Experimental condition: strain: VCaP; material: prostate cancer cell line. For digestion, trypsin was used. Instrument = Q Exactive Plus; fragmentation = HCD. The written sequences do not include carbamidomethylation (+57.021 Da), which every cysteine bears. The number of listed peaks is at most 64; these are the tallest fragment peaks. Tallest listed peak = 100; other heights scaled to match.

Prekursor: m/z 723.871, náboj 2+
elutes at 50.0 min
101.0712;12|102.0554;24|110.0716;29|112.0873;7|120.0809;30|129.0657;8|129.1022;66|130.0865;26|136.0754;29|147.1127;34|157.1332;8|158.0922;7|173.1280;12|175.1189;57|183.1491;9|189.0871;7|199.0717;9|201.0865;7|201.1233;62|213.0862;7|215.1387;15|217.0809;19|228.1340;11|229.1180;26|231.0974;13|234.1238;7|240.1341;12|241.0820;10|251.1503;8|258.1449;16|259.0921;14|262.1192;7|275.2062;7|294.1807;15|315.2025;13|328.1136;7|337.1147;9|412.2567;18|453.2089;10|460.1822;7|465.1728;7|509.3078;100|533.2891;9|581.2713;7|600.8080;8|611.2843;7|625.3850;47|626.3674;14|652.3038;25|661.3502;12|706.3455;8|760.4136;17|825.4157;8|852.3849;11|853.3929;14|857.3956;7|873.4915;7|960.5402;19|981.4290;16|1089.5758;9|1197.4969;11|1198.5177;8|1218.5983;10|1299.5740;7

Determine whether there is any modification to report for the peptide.
No, nothing to report.

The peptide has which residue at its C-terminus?
K (lysine).

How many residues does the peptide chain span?
A total of 12 residues.

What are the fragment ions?
y(1): 147.11
y(2): 275.21
y(4): 533.29
y(5): 661.35
y(6): 760.41
y(7): 873.49
y(8): 960.54
y(9): 1089.58
y(10): 1218.60
b(2): 229.12
y(1)-H2O: 129.10
y(1)-NH3: 130.09
y(10)-H2O 2+: 600.81
a(2): 201.12
Q immonium: 101.07
E immonium: 102.06

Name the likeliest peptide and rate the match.
DLEESIVQEEKK
Posterior probability: 99%
Competing matches: none

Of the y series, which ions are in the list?
y1, y2, y4, y5, y6, y7, y8, y9 and y10.

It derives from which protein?
TBC1 domain family member 2B (TBC1D2B, Q9UPU7), residues 263 to 274.

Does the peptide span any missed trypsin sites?
Yes, 1: after K11.